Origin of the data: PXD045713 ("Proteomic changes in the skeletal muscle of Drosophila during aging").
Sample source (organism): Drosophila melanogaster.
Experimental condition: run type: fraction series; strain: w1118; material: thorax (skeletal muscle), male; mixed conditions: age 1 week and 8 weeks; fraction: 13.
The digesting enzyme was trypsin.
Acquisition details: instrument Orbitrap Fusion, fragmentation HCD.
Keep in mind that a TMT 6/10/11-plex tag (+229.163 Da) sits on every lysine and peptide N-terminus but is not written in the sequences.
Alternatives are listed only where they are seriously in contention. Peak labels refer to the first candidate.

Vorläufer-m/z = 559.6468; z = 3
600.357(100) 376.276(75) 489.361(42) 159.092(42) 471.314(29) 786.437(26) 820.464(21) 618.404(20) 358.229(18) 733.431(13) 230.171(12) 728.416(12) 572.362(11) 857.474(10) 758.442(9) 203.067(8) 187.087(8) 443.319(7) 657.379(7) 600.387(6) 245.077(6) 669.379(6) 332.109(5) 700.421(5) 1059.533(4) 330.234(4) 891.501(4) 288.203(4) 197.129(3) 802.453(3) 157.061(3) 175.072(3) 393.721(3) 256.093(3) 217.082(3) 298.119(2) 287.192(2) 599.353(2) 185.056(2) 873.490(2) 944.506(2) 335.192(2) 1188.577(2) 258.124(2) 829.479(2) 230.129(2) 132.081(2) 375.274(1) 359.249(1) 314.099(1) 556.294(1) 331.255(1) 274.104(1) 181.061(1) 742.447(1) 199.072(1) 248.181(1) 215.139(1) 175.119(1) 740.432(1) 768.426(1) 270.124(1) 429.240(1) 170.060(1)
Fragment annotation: 376.276 is y1 +K, 489.361 is y2 +I, 618.404 is y3 +E, 733.431 is y4 +D, 820.464 is y5 +S, 891.501 is y6 +A, 287.192 is b1 +G, 358.229 is b2 +A, 471.314 is b3 +I, 600.357 is b4 +E, 786.437 is b5 +W, 857.474 is b6 +A, 944.506 is b7 +S, 1059.533 is b8 +D, 1188.577 is b9 +E, 359.249 is y1-NH3, 802.453 is y5-H2O, 873.490 is y6-H2O, 768.426 is b5-H2O, 330.234 is a2, 443.319 is a3, 572.362 is a4, 758.442 is a5, 829.479 is a6, 175.072 is internal-SD-CO, 185.056 is internal-SD-H2O, 203.067 is internal-SD, 217.082 is internal-DE-CO, 230.129 is internal-WA-CO, 245.077 is internal-DE, 256.093 is internal-ASD-H2O, 258.124 is internal-WA, 274.104 is internal-ASD, 314.099 is internal-SDE-H2O, 332.109 is internal-SDE, 159.092 is Imm-W, 230.171 is cleaved tag
Possible identities:
1) GAIEWASDEIK (99%)
Formula: C70[13C]8H123N15[15N]2O23; Precursor mass error: -0.1 ppm; Backbone bonds with an ion: 10 of 10; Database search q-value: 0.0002